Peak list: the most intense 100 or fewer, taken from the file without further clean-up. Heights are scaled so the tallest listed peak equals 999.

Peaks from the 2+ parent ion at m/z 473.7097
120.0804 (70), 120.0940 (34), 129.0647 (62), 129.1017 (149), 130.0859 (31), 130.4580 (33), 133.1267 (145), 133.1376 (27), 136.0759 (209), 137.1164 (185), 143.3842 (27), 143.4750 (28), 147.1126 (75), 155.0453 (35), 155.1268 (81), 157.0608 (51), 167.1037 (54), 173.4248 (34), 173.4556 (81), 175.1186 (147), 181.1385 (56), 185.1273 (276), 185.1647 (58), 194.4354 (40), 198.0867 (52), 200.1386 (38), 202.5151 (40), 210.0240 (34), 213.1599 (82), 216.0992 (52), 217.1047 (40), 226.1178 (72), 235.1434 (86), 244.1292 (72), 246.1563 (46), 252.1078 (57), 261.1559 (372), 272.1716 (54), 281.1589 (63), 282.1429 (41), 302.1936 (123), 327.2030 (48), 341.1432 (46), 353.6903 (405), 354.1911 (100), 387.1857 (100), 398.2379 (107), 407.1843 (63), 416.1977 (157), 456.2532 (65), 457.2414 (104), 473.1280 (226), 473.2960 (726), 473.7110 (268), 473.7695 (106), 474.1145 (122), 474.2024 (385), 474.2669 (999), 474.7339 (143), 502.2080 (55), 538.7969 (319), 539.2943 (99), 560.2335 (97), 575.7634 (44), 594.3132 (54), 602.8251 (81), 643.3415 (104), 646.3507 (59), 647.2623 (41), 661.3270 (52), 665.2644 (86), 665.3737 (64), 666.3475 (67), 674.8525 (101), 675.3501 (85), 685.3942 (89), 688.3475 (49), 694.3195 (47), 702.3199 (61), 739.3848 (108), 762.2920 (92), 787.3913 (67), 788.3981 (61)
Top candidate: DR[+10.0083]YDSDR[+10.0083]
Match confidence: 99%
Mods: a heavy SILAC label on R2 and a heavy SILAC label on R7; Chemical formula: C24[13C]12H55N5[15N]8O16; Precursor mass error: -0.7 ppm; Explained intensity: 14%; Cleavages seen: 6 of 6; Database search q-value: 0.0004; Precursor neutral mass: 945.405 Da; Residues whose order the peaks leave open: none
Peak assignments: y1 at 185.13, precursor(2+) at 473.71, immonium Y at 136.08, y6(2+) at 416.20, y3 at 387.19, b4 at 560.23, b6 at 762.29, y4 at 502.21, b2 at 282.14, b5 at 647.26

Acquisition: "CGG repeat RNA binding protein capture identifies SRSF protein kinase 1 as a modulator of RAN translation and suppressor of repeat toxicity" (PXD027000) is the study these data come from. The sample was obtained from Homo sapiens. The sample: strain: HEK293T; material: cells; extract: FLAG pull-down of PP7-tagged RNA. Peptides were produced with trypsin as the protease. Spectra from Orbitrap Fusion, fragmentation method HCD.